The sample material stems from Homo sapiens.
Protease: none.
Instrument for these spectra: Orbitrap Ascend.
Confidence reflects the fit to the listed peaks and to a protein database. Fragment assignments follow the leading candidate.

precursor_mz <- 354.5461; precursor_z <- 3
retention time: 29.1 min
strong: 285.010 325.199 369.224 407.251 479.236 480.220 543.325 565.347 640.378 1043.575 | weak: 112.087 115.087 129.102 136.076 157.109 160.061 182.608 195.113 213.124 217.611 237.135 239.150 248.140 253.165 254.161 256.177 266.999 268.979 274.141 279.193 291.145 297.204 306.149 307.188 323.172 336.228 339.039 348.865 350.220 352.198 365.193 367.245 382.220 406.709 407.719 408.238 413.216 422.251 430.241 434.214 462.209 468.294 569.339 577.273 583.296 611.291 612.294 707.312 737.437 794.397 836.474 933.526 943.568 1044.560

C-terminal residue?
A = alanine.

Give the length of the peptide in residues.
10 residues long.

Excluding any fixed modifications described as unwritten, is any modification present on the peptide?
No reportable modification.

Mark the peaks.
y3 274.141; y4 430.241; y5 543.325; y6 640.378; y7 737.437; b2 254.161; b3 325.199; b4 422.251; y4-NH3 413.216; b2-NH3 237.135; b3-H2O 307.188; a3 297.204; internal-PLR 367.245; immonium R-NH3 112.087

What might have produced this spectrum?
RPAPPLRPSA
Certainty: 99%
Probable second peptide in the scan: QPRDPVRPP [z=3] - y2 213.124; y3 369.224; b3 382.220; y4 468.294; y5 565.347; y7 836.474; y8 933.526